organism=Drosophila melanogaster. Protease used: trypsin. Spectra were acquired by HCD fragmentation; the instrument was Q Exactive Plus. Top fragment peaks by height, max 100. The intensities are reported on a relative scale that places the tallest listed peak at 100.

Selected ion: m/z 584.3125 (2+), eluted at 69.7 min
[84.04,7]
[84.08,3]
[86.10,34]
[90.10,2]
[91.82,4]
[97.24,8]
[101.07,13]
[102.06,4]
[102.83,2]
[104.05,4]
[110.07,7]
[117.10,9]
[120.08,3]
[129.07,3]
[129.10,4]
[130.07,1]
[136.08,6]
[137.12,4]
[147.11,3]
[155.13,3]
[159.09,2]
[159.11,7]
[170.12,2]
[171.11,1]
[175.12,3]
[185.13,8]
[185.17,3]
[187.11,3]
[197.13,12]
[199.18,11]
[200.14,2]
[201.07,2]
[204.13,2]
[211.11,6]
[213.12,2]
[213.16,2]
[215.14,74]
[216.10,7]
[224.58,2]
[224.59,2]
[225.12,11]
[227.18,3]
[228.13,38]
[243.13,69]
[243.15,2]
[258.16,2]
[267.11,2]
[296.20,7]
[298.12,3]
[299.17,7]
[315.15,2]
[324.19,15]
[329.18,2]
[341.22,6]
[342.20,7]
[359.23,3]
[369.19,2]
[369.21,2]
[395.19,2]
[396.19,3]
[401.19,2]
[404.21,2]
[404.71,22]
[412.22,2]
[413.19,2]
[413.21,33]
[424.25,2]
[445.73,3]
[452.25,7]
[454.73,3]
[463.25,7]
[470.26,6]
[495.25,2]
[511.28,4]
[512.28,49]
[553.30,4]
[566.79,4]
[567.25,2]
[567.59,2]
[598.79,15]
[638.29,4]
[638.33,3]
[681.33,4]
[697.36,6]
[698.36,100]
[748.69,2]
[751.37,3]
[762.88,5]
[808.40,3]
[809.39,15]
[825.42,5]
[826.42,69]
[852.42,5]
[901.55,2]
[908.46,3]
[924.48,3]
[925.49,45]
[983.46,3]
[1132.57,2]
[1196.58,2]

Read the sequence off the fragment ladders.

The precursor m/z of 584.3125 at charge 2+ translates to a neutral mass of 1166.610 Da.

Reading from the C-terminal end, the y series starts at water plus a proton (19.018):
y1 185.13: +166.11 = R(+10.01)
y2 299.17: +114.04 = N
y3 413.21: +114.04 = N
y4 512.28: +99.07 = V
y5 698.36: +186.08 = W
y6 826.42: +128.06 = Q
y7 925.49: +99.07 = V
The gap from the last y ion to the whole peptide (MH+) is 242.13, which corresponds to tentatively E + L/I, or K + N, order unknown

Start at 1.007 (a proton) and follow the b series from the N-terminus:
b2 243.13: +242.12 = tentatively E + L/I, or K + N, order unknown
b3 342.20: +99.07 = V
b4 470.26: +128.06 = Q

The steps fix (242.12 Da)VQWVNNR(+10.01), where a mass stands for residues that they leave open.

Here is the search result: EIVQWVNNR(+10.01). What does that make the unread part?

242.12 Da is EI, whose residues add up to 242.127.
Peptide mass: 1166.607 Da (calculated).

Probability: 0.99
Annotated peaks: 185.13 (y1 +R(+10.01)); 299.17 (y2 +N); 413.21 (y3 +N); 512.28 (y4 +V); 698.36 (y5 +W); 826.42 (y6 +Q); 925.49 (y7 +V); 463.25 (y7 2+); 243.13 (b2 +EI); 342.20 (b3 +V); 470.26 (b4 +Q); 396.19 (y3-NH3); 495.25 (y4-NH3); 681.33 (y5-NH3); 809.39 (y6-NH3); 908.46 (y7-NH3); 454.73 (y7-NH3 2+); 511.28 (y8-NH3 2+); 225.12 (b2-H2O); 324.19 (b3-H2O); 452.25 (b4-H2O); 638.33 (b5-H2O); 852.42 (b7-NH3); 102.06 (a1); 215.14 (a2); 185.17 (internal IV-CO); 200.14 (internal VQ-CO); 213.16 (internal IV); 228.13 (internal VQ); 315.15 (internal QW); 341.22 (internal IVQ); 84.04 (E-H2O immonium); 86.10 (L/I immonium); 101.07 (Q immonium); 159.09 (W immonium)